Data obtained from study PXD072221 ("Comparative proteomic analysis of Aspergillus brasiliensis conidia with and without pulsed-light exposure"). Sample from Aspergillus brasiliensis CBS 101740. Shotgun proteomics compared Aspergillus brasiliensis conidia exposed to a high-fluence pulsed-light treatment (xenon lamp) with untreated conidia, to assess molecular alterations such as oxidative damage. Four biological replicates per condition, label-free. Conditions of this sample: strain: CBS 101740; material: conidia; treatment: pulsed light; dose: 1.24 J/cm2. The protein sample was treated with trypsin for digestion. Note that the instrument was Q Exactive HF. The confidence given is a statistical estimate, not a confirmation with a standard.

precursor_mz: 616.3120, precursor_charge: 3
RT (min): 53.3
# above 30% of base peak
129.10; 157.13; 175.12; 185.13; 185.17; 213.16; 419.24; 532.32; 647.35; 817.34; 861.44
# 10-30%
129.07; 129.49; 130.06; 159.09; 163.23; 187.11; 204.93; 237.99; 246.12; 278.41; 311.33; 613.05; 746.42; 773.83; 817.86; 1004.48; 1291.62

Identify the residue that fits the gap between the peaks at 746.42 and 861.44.
The residue matching the gap of 115.02 is aspartate (D), residue mass 115.03.

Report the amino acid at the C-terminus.
It is arginine (R).

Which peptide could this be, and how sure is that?
IADAGKDESVDVDIPFR
Reliability: confident

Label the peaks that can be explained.
* 175.12 = y1
* 419.24 = y3
* 532.32 = y4
* 647.35 = y5
* 746.42 = y6
* 861.44 = y7
* 1291.62 = y11
* 185.13 = b2
* 157.13 = a2
* 129.07 = int AG
* 187.11 = int SV

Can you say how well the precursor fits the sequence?
Against the calculated m/z of 616.3109, the error is +1.8 ppm.

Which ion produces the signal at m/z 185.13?
Ion b2 is the peak at m/z 185.13: the first 2 residues (IA), charge 1+.